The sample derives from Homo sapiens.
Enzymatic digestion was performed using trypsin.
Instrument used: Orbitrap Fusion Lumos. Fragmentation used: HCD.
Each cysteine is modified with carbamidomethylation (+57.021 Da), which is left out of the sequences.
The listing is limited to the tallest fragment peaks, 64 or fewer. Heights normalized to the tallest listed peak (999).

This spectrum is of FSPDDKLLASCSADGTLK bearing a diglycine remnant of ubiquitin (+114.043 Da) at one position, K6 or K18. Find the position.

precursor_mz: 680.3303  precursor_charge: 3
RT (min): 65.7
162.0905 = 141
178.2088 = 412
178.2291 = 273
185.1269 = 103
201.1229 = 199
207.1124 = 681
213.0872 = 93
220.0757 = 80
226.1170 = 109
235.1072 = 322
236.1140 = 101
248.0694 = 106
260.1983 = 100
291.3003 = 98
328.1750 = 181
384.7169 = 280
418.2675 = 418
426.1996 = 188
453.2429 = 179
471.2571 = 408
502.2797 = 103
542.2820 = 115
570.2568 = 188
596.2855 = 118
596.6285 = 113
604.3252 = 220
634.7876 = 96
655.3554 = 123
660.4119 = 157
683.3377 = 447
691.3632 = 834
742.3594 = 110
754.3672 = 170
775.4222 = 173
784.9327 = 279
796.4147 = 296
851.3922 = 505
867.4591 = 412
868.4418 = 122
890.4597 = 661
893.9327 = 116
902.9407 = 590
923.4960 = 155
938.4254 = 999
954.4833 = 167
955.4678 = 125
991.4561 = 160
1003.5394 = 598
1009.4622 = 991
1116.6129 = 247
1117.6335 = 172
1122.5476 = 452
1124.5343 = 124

It is K6, and not K18, that fits y7 at 691.3632, y9 at 938.4254 and y10 at 1009.4622. Result: site K6, FSPDDK[GG]LLASCSADGTLK.

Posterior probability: 99%
Ions assigned: 185.1269 is internal LA, 201.1229 is y4-NH3++, 207.1124 is a2, 213.0872 is internal PD, 220.0757 is internal SC-CO, 235.1072 is b2, 248.0694 is internal SC, 260.1983 is y2, 418.2675 is y4, 426.1996 is y8++, 471.2571 is internal DK[GG]L, 542.2820 is b9-H2O++, 604.3252 is y6, 683.3377 is internal PDDK[GG]L, 691.3632 is y7, 796.4147 is internal PDDK[GG]LL, 851.3922 is y8, 893.9327 is y16-H2O++, 902.9407 is y16++, 938.4254 is y9, 991.4561 is y10-H2O, 1009.4622 is y10, 1122.5476 is y11